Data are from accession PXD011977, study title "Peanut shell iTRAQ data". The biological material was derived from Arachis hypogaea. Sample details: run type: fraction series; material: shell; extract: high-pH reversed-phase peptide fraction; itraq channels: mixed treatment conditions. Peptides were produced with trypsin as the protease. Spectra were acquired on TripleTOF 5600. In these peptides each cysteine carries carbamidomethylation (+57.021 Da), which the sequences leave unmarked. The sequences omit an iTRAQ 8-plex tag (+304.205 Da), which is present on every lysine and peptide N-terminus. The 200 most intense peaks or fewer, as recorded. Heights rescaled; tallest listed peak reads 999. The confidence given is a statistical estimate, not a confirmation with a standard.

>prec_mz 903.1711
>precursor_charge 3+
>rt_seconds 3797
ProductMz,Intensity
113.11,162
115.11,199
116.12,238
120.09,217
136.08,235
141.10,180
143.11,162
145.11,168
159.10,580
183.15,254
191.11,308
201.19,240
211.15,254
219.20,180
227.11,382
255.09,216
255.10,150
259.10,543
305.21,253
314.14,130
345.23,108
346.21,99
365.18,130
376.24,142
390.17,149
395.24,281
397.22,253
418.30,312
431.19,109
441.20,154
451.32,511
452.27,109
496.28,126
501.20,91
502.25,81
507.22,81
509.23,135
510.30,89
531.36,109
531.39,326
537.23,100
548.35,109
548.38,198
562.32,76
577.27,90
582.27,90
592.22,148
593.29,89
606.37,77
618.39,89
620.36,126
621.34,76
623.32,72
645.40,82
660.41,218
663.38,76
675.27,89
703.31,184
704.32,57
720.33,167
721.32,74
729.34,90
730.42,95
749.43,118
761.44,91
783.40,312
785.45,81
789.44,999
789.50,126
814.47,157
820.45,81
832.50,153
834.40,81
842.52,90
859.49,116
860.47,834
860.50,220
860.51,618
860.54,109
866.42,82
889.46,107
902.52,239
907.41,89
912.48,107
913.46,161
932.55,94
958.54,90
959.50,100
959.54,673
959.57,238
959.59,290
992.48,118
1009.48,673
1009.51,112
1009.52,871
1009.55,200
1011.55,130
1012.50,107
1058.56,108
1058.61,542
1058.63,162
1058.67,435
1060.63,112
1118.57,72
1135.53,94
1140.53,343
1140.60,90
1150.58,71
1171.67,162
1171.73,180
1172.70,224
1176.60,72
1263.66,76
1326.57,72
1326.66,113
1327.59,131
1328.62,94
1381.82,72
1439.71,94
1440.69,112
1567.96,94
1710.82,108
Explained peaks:
620.36 y(5)
783.40 y(6) +Y
1009.51 y(8) +PE
1140.53 y(9) +M
1439.71 y(11) +LW
418.30 b(1) +L
531.39 b(2) +L
660.41 b(3) +E
860.51 b(5) +EA
959.57 b(6) +V
1058.63 b(7) +V
1171.73 b(8) +L
1567.96 b(11) +PLW
992.48 y(8)-NH3
305.21 whole tag
113.11 reporter ion
115.11 reporter ion
116.12 reporter ion
Candidate peptides:
* LLEEAVVLPLWMPEYFQGIR [confident, 99%]
Calculated monoisotopic mass: 2706.4762 Da
Precursor mass error: +5.6 ppm
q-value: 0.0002
Neutral mass: 2706.491 Da